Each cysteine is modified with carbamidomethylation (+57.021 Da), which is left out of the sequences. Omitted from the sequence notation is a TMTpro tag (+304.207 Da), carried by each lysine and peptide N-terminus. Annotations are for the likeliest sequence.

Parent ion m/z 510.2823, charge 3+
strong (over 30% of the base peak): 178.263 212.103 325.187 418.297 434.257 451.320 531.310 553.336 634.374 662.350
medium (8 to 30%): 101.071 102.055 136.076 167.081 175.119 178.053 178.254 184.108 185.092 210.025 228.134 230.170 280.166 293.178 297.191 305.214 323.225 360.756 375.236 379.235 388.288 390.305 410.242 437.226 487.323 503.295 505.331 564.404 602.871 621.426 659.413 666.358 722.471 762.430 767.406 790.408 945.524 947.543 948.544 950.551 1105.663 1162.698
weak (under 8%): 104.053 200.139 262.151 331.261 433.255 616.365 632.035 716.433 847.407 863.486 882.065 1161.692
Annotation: 175.119 is y1 +R; 262.151 is y2 +S; 375.236 is y3 +L; 503.295 is y4 +Q; 666.358 is y5 +Y; 767.406 is y6 +T; 418.297 is b1 +I; 505.331 is b2 +S; 634.374 is b3 +E; 762.430 is b4 +Q; 863.486 is b5 +T; 487.323 is b2-18; 616.365 is b3-18; 390.305 is a1; 101.071 is immonium Q; 102.055 is immonium E; 136.076 is immonium Y; 305.214 is intact tag
Assignment: ISEQTYQLSR (firm, 99%)
Calculated monoisotopic mass: 1527.8218 Da | Protein match: Syntaxin-binding protein 1 (Stxbp1, O08599) | Residues: 468-477 | Species: Mus musculus | Order not shown by the fragments: none

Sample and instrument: The material is from Mus musculus. Conditions of this sample: material: heart. Proteolysis was carried out with trypsin. Precursors were fragmented using HCD; instrument: Orbitrap Fusion Lumos.